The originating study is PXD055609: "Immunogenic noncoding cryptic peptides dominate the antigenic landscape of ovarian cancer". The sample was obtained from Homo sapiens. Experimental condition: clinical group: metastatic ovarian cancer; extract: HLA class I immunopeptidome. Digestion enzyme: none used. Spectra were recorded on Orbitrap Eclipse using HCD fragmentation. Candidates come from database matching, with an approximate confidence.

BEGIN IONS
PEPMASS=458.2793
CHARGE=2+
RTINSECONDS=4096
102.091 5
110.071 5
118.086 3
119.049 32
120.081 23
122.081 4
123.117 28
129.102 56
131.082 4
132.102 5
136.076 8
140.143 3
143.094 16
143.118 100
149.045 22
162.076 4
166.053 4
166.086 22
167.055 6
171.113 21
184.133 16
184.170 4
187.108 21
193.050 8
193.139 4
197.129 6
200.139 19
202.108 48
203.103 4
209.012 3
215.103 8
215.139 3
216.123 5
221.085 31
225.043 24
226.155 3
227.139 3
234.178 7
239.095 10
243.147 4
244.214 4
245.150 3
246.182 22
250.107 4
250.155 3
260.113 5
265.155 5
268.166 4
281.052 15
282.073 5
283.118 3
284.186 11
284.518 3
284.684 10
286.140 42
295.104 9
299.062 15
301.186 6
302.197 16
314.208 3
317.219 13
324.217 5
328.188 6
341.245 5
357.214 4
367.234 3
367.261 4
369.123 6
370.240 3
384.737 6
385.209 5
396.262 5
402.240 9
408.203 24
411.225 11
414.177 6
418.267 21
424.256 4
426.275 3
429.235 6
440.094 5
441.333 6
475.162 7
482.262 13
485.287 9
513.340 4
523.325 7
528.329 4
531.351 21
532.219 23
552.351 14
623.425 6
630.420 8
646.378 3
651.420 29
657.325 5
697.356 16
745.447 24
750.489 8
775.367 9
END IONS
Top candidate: GLDVLTAKV (confidence 99%)
PTMs: none | Elemental formula: C41H74N10O13 | Matched intensity: 27% | From protein: Vinculin (VCL, P18206) | Position in protein: 359-367
Peak identities: 143.118 = a2, 286.140 = b3, 745.447 = y7, 246.182 = y2, 171.113 = b2, 531.351 = y5, 418.267 = y4, 317.219 = y3, 630.420 = y6, 301.186 = int(TAK), 429.235 = int(DVLT), 328.188 = int(LDV), 385.209 = b4, 357.214 = a4, 513.340 = y5-H2O, 118.086 = y1, 314.208 = int(VLT)